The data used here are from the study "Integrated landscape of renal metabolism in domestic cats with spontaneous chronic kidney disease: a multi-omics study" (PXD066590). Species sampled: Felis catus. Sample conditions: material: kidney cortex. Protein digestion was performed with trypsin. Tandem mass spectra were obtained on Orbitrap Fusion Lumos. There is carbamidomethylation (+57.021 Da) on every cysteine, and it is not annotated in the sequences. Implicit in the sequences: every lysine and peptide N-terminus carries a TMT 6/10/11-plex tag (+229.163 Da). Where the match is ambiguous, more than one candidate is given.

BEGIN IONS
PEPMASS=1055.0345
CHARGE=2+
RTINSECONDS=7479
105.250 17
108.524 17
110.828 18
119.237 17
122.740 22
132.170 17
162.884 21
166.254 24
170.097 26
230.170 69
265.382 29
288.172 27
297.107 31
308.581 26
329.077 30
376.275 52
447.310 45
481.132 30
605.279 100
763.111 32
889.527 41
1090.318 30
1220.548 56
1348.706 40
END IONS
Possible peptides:
- MEDGVGCLEIAEEAK (fairly confident)
Modified residues: only the fixed ones
Formula: C83[13C]8H151N19[15N]2O31S2
Precursor error: +0.4 ppm
Explained intensity: 49%
Bond coverage: 5 of 14
Organism: Felis catus
Order not shown by the fragments: M1-D3, G4-V5, G6-E9, I10-E13
Ions assigned:
intact tag: 230.170
y1: 376.275
y2: 447.310
b3: 605.279
y6: 889.527
b9: 1220.548
y10: 1348.706